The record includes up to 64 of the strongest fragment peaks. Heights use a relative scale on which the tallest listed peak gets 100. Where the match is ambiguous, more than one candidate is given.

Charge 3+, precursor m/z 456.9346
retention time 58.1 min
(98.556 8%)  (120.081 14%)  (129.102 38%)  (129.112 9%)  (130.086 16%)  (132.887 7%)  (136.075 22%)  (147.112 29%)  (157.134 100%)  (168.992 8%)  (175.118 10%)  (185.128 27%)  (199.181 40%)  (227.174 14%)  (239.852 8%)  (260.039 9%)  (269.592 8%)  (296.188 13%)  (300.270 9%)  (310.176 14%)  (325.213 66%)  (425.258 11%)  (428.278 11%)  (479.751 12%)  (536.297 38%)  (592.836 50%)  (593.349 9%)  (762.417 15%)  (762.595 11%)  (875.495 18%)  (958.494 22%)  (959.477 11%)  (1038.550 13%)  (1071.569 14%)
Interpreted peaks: y1-H2O 129.102; R immonium 129.112; y1-NH3 130.086; Y immonium 136.075; y1 147.112; a2 157.134; b2 185.128; int. LL-CO 199.181; int. LL 227.174; y2 310.176; y7^2+ 479.751; y8^2+ 536.297; y9^2+ 592.836; y7 958.494; y8 1071.569
Sequences that fit:
#1 ALLLTDRYLYK | 99%
Theoretical neutral mass: 1367.7813 Da | Mass error: +0.5 ppm | Matched intensity: 63% | Cleavages seen: 5 of 10 | Source protein: Unconventional myosin-Ig (Myo1g, Q5SUA5) | Protein's organism: Mus musculus | Order taken from the database: A1-L2, T5-L9

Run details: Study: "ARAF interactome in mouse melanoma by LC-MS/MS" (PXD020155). This sample is of Mus musculus origin. The sample: strain: NRAS-mutated mouse melanoma cells; material: cultured melanoma cells; medium: HAM F-12 with 10% fetal bovine serum; extract: anti-ARAF immunoprecipitation, on-bead tryptic digest. Digestion enzyme: trypsin. For these measurements the instrument was Q Exactive HF-X and fragmentation was done by HCD.